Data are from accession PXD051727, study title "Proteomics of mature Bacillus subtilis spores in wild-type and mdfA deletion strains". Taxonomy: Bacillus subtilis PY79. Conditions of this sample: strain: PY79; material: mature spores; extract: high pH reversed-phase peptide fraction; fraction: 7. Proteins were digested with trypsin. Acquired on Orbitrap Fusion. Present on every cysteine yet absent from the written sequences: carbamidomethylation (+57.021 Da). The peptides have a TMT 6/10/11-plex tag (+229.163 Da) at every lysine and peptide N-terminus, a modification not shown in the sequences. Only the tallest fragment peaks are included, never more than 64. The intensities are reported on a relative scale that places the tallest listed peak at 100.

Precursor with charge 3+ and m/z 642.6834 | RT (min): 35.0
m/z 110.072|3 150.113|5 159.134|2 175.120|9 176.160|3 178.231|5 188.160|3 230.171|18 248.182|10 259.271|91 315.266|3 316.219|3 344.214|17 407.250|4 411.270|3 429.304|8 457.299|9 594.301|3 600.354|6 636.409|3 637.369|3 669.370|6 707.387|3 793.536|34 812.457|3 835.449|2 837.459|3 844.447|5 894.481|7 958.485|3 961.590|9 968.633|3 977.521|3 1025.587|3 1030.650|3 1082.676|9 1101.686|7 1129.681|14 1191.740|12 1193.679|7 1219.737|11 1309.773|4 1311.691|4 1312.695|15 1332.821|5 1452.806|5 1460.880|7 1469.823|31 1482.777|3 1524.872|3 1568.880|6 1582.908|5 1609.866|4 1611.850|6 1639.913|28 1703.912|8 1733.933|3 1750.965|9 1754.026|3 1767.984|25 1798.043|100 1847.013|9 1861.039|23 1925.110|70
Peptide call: SKFM(+15.99)GPAPM(+15.99)SQVR, 90%
PTMs: oxidation on M4 and oxidation on M9; Calculated monoisotopic mass: 1925.0269 Da; Precursor error: +0.8 ppm; Cleavages seen: 5 of 12; Source protein: Succinate dehydrogenase iron-sulfur subunit (sdhB, P08066); Position in protein: 172-184; Neutral mass: 1925.028 Da; Order not shown by the fragments: S1-F3, P6-A7, P8-V12
What each peak is: 175.120: y1 | 958.485: y9 | 411.270: b3^2 | 1025.587: b5 | 1193.679: b7 | 669.370: y6-CH4SO | 837.459: y8-CH4SO | 894.481: y9-CH4SO | 961.590: b5-CH4SO | 1129.681: b7-CH4SO | 1733.933: b12-H2O | 793.536: a3 | 230.171: tag ion